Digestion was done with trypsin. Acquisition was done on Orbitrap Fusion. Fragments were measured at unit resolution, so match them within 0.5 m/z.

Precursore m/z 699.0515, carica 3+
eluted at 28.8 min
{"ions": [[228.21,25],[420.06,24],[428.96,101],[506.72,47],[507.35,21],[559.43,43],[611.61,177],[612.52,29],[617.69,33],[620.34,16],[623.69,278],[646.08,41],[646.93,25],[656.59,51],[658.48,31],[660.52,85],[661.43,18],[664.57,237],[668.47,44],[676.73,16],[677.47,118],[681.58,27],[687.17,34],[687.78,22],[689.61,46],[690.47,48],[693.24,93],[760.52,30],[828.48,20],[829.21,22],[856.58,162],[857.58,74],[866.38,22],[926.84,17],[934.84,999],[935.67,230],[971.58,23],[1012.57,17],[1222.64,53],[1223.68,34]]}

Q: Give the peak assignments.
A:
  228.21 b2
  428.96 y8++
  559.43 y5
  611.61 b11-H2O++
  623.69 y17+++
  660.52 y6
  661.43 y6 isotope
  693.24 p-H2O+++
  856.58 y8
  857.58 y8 isotope
  866.38 b8-NH3
  934.84 y17++
  971.58 y9
  1222.64 b11-NH3
  1223.68 b11-NH3 isotope

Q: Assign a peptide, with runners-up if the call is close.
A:
1) QVPDTNEVKLDPVTGTLIR: very strong

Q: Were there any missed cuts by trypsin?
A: 1, C-terminal to K9.

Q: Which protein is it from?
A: Electron transfer flavoprotein small subunit (B2M23_01175, A0AAC9W1U6), residues 9 to 27; the same sequence is also encoded elsewhere (other genes: 1).